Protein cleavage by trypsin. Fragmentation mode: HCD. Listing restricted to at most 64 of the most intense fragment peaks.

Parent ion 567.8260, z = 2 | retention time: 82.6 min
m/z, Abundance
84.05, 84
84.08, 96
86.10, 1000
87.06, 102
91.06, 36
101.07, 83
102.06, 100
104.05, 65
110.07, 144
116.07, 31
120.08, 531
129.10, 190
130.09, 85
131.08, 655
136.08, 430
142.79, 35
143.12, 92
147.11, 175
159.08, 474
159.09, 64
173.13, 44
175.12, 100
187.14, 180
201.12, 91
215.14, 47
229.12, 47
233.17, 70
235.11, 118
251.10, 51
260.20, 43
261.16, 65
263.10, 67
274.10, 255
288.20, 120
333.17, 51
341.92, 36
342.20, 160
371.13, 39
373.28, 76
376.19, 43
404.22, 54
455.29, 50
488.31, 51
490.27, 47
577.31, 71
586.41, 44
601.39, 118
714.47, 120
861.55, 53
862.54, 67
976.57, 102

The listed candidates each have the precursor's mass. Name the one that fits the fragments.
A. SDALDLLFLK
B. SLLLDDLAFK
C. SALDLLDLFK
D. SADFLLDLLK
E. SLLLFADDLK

D

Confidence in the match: 99%
Ions assigned: [(147.11, "y1"), (260.20, "y2"), (373.28, "y3"), (488.31, "y4"), (601.39, "y5"), (714.47, "y6"), (861.55, "y7"), (976.57, "y8"), (159.08, "b2"), (274.10, "b3"), (129.10, "y1-H2O"), (130.09, "y1-NH3"), (131.08, "a2"), (201.12, "internal LD-CO"), (229.12, "internal LD"), (233.17, "internal FL-CO"), (235.11, "internal DF-CO"), (261.16, "internal FL"), (263.10, "internal DF"), (342.20, "internal LLD"), (376.19, "internal DFL"), (455.29, "internal LLDL"), (84.08, "immonium K-NH3"), (86.10, "immonium L/I"), (120.08, "immonium F")]